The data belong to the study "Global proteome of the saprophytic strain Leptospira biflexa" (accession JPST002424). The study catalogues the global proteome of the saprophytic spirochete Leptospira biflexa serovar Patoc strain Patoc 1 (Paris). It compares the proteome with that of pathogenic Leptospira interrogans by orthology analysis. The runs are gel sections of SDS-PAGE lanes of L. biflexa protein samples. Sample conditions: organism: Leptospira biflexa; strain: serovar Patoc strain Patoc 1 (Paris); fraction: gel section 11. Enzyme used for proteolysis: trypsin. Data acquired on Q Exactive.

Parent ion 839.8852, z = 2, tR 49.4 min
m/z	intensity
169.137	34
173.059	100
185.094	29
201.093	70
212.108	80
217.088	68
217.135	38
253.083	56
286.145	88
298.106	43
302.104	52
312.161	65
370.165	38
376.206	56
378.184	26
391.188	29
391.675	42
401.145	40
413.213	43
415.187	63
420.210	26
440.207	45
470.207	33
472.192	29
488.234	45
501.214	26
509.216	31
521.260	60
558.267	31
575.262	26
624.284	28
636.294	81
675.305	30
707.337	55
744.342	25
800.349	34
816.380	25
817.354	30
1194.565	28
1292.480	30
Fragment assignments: {"b(3)": 286.145, "internal GDE": 302.104, "b(4)": 415.187, "y(4)": 420.210, "y(5)": 521.260, "internal PNFQA": 558.267, "y(12)-NH3(2+)": 624.284, "y(6)": 636.294, "y(7)": 707.337, "y(8)-H2O": 817.354}
ID: LGDEAPNFQADTSEGK, 0.90
PTMs: none; Precursor error: +4.5 ppm; Matched intensity: 29%; Bond coverage: 6 of 15; Residues whose order the peaks leave open: L1-D3, A5-Q9, S13-K16